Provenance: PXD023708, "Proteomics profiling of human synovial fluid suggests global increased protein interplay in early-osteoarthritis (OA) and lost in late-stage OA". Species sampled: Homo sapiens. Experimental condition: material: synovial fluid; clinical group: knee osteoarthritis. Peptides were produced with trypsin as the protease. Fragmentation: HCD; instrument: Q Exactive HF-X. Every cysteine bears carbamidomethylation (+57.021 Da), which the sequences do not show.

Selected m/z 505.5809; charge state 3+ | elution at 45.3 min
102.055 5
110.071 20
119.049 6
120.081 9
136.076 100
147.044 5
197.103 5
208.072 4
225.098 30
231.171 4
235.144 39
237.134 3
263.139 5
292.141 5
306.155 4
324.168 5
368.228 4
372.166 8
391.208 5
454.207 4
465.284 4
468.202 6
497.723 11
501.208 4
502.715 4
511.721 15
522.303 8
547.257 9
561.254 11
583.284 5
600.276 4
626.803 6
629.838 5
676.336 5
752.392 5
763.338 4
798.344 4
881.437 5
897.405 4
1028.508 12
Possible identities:
* YVSHFETEGPHVL (prob. 0.99)
Modified residues: none
Monoisotopic mass: 1513.7201 Da
Cleavages seen: 10 of 12
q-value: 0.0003
Precursor neutral mass: 1513.721 Da
Termini: one end was not made by the enzyme
Order not shown by the fragments: T7-E8, V12-L13
Annotation: 102.055 [E immonium]; 110.071 [H immonium]; 120.081 [F immonium]; 136.076 [Y immonium]; 197.103 [internal SH-CO]; 225.098 [internal SH]; 231.171 [y2]; 235.144 [a2]; 237.134 [internal HV]; 263.139 [b2]; 292.141 [internal GPH]; 306.155 [internal VSH-H2O]; 324.168 [internal VSH]; 368.228 [y3]; 372.166 [internal SHF]; 391.208 [internal GPHV]; 465.284 [y4]; 501.208 [internal SHFE]; 522.303 [y5]; 583.284 [y10++]; 626.803 [y11++]; 676.336 [y12++]; 752.392 [y7]; 763.338 [b6]; 881.437 [y8]; 1028.508 [y9]